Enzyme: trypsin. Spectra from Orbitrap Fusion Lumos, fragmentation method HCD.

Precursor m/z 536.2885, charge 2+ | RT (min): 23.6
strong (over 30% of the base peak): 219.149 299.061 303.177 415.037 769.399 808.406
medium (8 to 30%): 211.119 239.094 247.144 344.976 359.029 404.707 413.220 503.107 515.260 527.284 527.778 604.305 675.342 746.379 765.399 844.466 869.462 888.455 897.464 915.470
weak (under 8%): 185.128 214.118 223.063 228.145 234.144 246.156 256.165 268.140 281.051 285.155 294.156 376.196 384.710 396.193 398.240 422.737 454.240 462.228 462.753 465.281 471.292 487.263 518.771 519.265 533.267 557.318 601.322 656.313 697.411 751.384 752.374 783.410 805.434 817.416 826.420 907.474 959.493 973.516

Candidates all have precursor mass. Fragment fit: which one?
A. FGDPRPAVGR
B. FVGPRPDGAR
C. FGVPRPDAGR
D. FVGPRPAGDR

B, sequence FVGPRPDGAR. How many b and y ions match? 2 for A, 11 for B, 7 for C and 7 for D.

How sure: confident, 99%
Peak identities: 769.399 b7; 303.177 y3; 808.406 b8-H2O; 219.149 a2; 404.707 b8-H2O^2; 527.778 prec-NH3^2; 897.464 b9; 527.284 prec-H2O^2; 515.260 y5; 247.144 b2; 869.462 a9; 413.220 y8^2; 454.240 y9-NH3^2; 751.384 b7-H2O; 376.196 b7-H2O^2; 907.474 y9-NH3; 557.318 b5; 228.145 y2-H2O; 826.420 b8; 462.753 y9^2; 246.156 y2; 752.374 b7-NH3; 384.710 y7^2